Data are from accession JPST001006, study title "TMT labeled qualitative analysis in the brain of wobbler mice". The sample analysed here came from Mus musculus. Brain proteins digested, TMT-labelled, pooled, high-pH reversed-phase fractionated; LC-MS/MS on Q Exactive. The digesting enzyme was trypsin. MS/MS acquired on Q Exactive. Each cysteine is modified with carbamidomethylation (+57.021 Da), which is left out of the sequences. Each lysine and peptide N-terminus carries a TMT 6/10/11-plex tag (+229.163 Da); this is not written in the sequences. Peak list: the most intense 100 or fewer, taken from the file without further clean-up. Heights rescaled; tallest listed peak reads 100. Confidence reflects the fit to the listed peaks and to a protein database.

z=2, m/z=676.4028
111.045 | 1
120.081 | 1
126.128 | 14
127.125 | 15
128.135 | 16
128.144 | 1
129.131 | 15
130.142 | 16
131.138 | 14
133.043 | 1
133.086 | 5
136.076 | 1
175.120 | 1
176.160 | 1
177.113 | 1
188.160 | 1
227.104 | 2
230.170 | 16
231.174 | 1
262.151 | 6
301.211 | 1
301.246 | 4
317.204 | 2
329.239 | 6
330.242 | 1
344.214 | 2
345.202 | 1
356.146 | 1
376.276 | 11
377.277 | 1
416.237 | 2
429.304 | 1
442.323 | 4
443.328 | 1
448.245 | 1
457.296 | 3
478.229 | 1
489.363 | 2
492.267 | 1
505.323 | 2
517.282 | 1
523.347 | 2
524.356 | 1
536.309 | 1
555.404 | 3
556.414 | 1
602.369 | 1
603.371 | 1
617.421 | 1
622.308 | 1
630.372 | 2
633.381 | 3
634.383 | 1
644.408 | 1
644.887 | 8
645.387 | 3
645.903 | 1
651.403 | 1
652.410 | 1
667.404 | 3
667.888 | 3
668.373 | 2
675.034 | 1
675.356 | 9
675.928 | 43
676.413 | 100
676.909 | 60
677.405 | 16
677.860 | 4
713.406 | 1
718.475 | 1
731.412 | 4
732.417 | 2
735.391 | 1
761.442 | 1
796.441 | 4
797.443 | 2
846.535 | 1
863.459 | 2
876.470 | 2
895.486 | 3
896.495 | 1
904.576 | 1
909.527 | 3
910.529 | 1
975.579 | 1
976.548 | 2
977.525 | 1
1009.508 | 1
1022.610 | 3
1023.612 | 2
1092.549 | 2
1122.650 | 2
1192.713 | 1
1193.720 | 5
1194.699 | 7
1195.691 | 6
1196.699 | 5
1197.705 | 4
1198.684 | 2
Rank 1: SMSSLQIK
ID confidence: high
Mods: only the fixed ones; Elemental formula: C53[13C]8H108N12[15N]2O17S; Theoretical neutral mass: 1350.7947 Da; Cleavages seen: 6 of 7; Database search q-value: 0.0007; Protein match: ATP-dependent RNA helicase DDX19A (Ddx19a, Q61655); Order not shown by the fragments: none
What each peak is:
376.28 y1
489.36 y2
617.42 y3
904.58 y6
317.20 b1
448.25 b2
622.31 b4
735.39 b5
863.46 b6
976.55 b7
667.40 prec-H2O^2
667.89 prec-NH3^2
676.41 prec^2
230.17 tag ion
126.13 reporter
127.13 reporter
128.14 reporter
129.13 reporter
130.14 reporter
131.14 reporter
231.17 tag ion M+1
377.28 y1 M+1
676.91 prec^2 M+1
677.41 prec^2 M+2
Another precursor seems to contribute: DFVGLDTDSR/2 at m/z 677.34, with y1 175.12, y2 262.15, y4 478.23, b2 492.27, b5 761.44, b6 876.47, b7 977.53, b8 1092.55